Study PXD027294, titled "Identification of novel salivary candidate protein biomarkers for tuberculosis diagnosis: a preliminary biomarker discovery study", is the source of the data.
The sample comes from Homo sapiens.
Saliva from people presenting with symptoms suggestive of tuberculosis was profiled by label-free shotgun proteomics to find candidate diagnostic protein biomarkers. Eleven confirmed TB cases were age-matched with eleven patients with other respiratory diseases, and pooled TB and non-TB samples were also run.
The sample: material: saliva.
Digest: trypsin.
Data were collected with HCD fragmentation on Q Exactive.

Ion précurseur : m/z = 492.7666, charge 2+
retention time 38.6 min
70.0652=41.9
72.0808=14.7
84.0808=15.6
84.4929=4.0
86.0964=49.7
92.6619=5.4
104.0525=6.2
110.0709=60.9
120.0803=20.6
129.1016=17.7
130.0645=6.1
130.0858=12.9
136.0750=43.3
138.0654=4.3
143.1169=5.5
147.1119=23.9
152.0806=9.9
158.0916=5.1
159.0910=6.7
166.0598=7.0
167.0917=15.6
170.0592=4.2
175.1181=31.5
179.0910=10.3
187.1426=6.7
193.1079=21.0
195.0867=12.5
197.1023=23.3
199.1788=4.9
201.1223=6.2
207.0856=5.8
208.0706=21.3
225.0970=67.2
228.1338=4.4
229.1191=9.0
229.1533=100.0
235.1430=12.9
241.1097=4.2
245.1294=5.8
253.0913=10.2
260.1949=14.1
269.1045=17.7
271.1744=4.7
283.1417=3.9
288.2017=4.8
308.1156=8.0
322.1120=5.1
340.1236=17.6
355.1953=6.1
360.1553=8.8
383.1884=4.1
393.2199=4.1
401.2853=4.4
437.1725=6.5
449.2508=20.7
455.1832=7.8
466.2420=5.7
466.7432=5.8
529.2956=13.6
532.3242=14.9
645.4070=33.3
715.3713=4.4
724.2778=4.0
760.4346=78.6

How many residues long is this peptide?
Residues: 8.

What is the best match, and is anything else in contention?
SHDLMLLR - near certain

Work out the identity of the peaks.
imm(L/I) 86.0964
imm(M) 104.0525
imm(H) 110.0709
y1-NH3 158.0916
y1 175.1181
a2 197.1023
internal DL-CO 201.1223
b2-H2O 207.0856
b2 225.0970
internal DL 229.1191
internal LM 245.1294
internal HD 253.0913
y2-NH3 271.1744
y2 288.2017
b3-H2O 322.1120
b3 340.1236
internal DLM 360.1553
y3 401.2853
y7++ 449.2508
y4 532.3242
y5 645.4070
y6 760.4346

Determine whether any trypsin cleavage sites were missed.
Missed sites: 0.

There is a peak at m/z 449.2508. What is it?
It is y7++ at m/z 449.2508: the last 7 residues (HDLMLLR), charge 2+.

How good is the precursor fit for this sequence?
That is an error of -3.6 ppm, since the calculated m/z is 492.7684.

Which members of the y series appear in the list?
y1, y2, y3, y4, y5, y6 and y7.